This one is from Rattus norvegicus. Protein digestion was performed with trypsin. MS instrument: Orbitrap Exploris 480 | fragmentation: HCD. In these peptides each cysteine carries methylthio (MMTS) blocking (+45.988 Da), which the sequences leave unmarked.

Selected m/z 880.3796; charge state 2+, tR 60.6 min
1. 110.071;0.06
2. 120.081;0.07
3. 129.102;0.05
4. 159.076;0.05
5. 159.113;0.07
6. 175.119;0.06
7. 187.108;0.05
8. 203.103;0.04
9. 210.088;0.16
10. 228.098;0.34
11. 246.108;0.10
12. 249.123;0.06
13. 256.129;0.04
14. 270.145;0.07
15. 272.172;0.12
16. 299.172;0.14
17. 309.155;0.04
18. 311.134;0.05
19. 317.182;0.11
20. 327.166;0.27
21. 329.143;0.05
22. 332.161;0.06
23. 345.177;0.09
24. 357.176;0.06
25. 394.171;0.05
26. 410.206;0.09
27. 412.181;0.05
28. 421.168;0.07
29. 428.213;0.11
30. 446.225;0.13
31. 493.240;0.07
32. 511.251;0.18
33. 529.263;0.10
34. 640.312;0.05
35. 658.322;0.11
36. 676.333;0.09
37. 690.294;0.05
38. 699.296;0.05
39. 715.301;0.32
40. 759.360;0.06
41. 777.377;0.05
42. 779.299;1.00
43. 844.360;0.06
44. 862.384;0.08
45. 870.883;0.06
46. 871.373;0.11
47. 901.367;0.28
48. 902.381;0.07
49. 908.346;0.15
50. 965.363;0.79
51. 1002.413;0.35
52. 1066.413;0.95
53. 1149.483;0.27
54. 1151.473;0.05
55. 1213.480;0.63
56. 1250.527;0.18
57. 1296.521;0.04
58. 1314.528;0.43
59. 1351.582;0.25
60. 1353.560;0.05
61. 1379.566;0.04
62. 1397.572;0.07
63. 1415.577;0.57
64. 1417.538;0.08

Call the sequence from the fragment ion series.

Charge 2+ and m/z 880.3796 put the neutral mass of the precursor at 1758.745 Da.

Reading from the C-terminal end, the y series starts at water plus a proton (19.018):
y1 175.119: +156.101 = R
y2 272.172: +97.053 = P
y3 421.168: +148.996 = C(+45.99)
y? 779.299: +358.131 = an unassigned stretch
y? 908.346: +129.047 = E
y? 965.363: +57.017 = G
y? 1066.413: +101.050 = T
y? 1213.480: +147.067 = F
y? 1314.528: +101.048 = T
y? 1415.577: +101.049 = T
Difference between MH+ and the last y ion: 344.17 = an unassigned stretch

Stepping through the b ions from the N-terminus, beginning from a proton (1.007):
b2 159.076: +158.069 = a mass that would fit A + S, or G + T
b3 246.108: +87.032 = S
b4 345.177: +99.069 = V
b5 446.225: +101.048 = T

What the steps support is <158.069>SVTTFTGE<358.131>CPR; they leave the rest open.

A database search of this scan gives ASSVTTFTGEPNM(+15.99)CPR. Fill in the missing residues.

Gap 158.069 -> AS (158.069)
Gap 358.131 -> PNM(+15.99) (358.131)
Total: 1758.738 Da calculated, 1758.745 Da from the precursor.

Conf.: 0.99
Peak labels:
120.081,immonium F
159.076,b(2)
159.113,SV-CO internal
175.119,y(1)
187.108,SV internal
203.103,TT internal
228.098,b(3)-H2O
246.108,b(3)
249.123,TF internal
272.172,y(2)
317.182,a(4)
327.166,b(4)-H2O
345.177,b(4)
421.168,y(3)
428.213,b(5)-H2O
446.225,b(5)
529.263,b(6)-H2O
676.333,b(7)-H2O
715.301,y(6)-CH4SO
777.377,b(8)-H2O
779.299,y(6)
871.373,p-H2O^2
901.367,y(8)-CH4SO
908.346,y(7)
965.363,y(8)
1002.413,y(9)-CH4SO
1066.413,y(9)
1149.483,y(10)-CH4SO
1213.480,y(10)
1250.527,y(11)-CH4SO
1296.521,y(11)-H2O
1314.528,y(11)
1351.582,y(12)-CH4SO
1397.572,y(12)-H2O
1415.577,y(12)